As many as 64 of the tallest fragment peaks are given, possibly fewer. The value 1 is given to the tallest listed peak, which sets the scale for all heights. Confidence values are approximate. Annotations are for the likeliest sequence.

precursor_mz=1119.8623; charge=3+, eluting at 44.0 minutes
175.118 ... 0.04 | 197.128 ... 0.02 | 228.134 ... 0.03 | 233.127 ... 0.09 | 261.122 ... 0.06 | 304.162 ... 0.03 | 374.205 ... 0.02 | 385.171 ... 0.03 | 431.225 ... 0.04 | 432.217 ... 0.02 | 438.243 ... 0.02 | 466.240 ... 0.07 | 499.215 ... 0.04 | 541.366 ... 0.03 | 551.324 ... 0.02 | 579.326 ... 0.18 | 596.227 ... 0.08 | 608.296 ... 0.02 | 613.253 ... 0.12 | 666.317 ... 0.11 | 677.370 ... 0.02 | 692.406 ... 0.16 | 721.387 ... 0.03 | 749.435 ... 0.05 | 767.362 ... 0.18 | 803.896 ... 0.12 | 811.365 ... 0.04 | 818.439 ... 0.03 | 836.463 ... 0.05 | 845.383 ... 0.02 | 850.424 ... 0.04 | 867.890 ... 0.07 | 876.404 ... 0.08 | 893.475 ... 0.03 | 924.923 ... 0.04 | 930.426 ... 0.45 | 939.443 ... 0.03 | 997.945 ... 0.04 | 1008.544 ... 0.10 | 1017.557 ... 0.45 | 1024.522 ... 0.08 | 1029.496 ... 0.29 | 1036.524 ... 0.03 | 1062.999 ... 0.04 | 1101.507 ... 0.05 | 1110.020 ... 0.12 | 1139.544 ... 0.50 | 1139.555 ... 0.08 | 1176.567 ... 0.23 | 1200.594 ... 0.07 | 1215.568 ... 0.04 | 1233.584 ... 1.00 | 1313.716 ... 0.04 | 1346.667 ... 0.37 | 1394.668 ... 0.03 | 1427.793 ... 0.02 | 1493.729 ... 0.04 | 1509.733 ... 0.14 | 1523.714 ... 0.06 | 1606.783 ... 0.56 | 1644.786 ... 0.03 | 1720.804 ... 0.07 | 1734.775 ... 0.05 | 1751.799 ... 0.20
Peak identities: 175.118 = y1, 304.162 = y2, 432.217 = y3, 666.317 = y5, 767.362 = y6, 930.426 = y7, 1029.496 = y8, 1176.567 = y9, 1233.584 = y10, 1346.667 = y11, 1509.733 = y12, 1606.783 = y13, 803.896 = y13^2, 1110.020 = y19^2, 466.240 = b4, 579.326 = b5, 692.406 = b6, 749.435 = b7, 836.463 = b8, 893.475 = b9, 1024.522 = b10, 1139.555 = b11, 1394.668 = b14, 1523.714 = b15, 1751.799 = b17, 876.404 = b17^2, 924.923 = b18^2, 1062.999 = b20^2, 1215.568 = y10-H2O, 608.296 = y10-H2O^2, 1101.507 = y19-NH3^2, 818.439 = b8-H2O, 438.243 = b9-H2O^2, 1734.775 = b17-NH3, 867.890 = b17-NH3^2, 997.945 = b19-NH3^2, 551.324 = a5, 228.134 = int(VQ), 233.127 = int(PY-CO), 261.122 = int(PY), 374.205 = int(PYL), 385.171 = int(PGTE), 431.225 = int(PYLG), 499.215 = int(YTSF), 613.253 = int(PGTENN)
Leading candidate: TVQHLIGSGMDPGTENNPYLGFVYTSFQER
Match confidence: 99%
PTMs: none; Elemental formula: C149H221N39O48S; Precursor mass error: -3.6 ppm; Cleavages seen: 22 of 29; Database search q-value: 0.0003; Neutral mass: 3356.565 Da

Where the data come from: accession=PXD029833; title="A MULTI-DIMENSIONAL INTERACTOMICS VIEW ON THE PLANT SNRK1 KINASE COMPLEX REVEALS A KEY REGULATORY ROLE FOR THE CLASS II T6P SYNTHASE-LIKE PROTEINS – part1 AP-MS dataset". Species: Arabidopsis thaliana. Cleaved with trypsin.